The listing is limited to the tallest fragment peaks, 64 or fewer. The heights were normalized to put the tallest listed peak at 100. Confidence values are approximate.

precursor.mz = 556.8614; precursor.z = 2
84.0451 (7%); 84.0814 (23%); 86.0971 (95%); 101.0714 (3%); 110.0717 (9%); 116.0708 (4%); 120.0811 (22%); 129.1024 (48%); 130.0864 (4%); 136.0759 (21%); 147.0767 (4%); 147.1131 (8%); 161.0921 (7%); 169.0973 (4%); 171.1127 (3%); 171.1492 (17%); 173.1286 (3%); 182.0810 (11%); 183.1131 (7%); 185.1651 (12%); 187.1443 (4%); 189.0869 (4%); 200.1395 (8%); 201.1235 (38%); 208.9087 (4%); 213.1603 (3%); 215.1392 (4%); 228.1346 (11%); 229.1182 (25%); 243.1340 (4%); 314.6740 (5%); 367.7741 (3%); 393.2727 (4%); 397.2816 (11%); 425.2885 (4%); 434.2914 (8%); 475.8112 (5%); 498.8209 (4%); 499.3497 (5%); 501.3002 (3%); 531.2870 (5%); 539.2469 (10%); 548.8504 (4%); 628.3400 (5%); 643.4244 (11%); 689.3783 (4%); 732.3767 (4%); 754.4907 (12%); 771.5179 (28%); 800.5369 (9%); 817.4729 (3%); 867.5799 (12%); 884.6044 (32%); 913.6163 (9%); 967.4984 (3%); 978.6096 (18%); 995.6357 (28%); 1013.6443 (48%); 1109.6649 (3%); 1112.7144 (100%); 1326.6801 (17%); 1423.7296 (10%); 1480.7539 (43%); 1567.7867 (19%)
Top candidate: DLIKRKIQV
Estimated confidence: very strong
Other contenders: none
Molecular formula: C50H93N15O13 | Calculated monoisotopic mass: 1111.7077 Da | Source protein: Nesprin-1 (SYNE1, Q8NF91) | Protein positions: 4330-4338 | Taxon: Homo sapiens
Peak identities:
643.4244 y5
771.5179 y6
884.6044 y7
499.3497 y8++
229.1182 b2
754.4907 b6
867.5799 b7
434.2914 b7++
995.6357 b8
228.1346 y2-H2O
425.2885 b7-H2O++
978.6096 b8-NH3
201.1235 a2
1112.7144 precursor
84.0451 imm Q-NH3
84.0814 imm K-NH3
86.0971 imm L/I
101.0714 imm Q

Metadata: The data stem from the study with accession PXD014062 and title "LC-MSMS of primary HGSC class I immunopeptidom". Sample from Homo sapiens. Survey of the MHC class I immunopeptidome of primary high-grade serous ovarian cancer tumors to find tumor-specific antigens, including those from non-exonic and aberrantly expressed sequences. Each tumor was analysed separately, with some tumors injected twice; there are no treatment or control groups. Recorded for this sample: material: ovarian tumor tissue; clinical group: high-grade serous ovarian carcinoma; extract: MHC class I immunoprecipitated peptides (W6/32). The peptides were measured without protease digestion. The mass spectrometer used for acquisition was Q Exactive HF.